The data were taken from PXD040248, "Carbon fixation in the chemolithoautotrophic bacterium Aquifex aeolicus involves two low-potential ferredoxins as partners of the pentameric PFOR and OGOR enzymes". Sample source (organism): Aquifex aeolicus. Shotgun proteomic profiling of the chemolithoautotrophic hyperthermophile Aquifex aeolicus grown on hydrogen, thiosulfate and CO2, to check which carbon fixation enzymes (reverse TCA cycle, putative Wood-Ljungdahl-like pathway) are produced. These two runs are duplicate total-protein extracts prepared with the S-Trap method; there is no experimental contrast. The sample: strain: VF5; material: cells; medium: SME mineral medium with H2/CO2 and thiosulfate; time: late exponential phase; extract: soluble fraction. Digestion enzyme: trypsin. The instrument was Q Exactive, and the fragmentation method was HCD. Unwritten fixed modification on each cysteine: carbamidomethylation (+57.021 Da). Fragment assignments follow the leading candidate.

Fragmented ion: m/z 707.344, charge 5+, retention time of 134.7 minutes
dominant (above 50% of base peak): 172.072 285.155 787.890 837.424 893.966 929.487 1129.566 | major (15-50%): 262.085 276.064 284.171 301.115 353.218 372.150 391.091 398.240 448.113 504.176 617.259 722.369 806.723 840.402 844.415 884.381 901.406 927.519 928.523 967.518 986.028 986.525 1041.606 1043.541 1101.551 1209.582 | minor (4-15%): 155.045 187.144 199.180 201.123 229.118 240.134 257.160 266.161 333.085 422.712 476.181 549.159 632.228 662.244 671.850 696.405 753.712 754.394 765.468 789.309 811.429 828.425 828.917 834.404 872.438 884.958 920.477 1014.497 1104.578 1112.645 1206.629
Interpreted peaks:
mz,ion
284.171,y2+ +HK
696.405,y6+
811.429,y7+ +D
967.518,y9+ +GV
1104.578,y10+ +H
671.850,y12++ +HT
722.369,y13++ +T
787.890,y14++ +M
837.424,y15++ +V
893.966,y16++ +I
929.487,y17++ +A
986.028,y18++ +I
1043.541,y19++ +D
1129.566,y21++ +GD
1209.582,y22++ +C
806.723,y22+++
840.402,y23+++ +T
172.072,b2+ +GN
285.155,b3+ +L
398.240,b4+ +I
901.406,b8+
1014.497,b9+ +L
266.161,y2-H2O+
828.425,y15-H2O++
828.917,y15-NH3++
884.958,y16-H2O++
920.477,y17-H2O++
155.045,b2-NH3+
884.381,b8-NH3+
257.160,a3+
201.123,int ID-CO
229.118,int ID
262.085,int TC
276.064,int DC
333.085,int CGD
391.091,int DCD
448.113,int CGDD
504.176,int IDCD
986.525,y18++ 13C
Call: GNLIDCDILTCGDDIAIVMTHTHGVDAELVHK
Estimated confidence: confident, 99%
Could also be: -
Modified residues: only the fixed ones
Chemical formula: C149H242N42O51S3
Monoisotopic mass: 3531.6796 Da
Bond coverage: 20 of 31
From protein: Fructose-1,6-bisphosphate aldolase/phosphatase (fbp, O67659)
Protein positions: 40-71
Observed mass: 3531.684 Da
Stretches of unproven order: G1-N2, D5-I8, G12-D13, H21-T22, G24-V25, A27-V30, H31-K32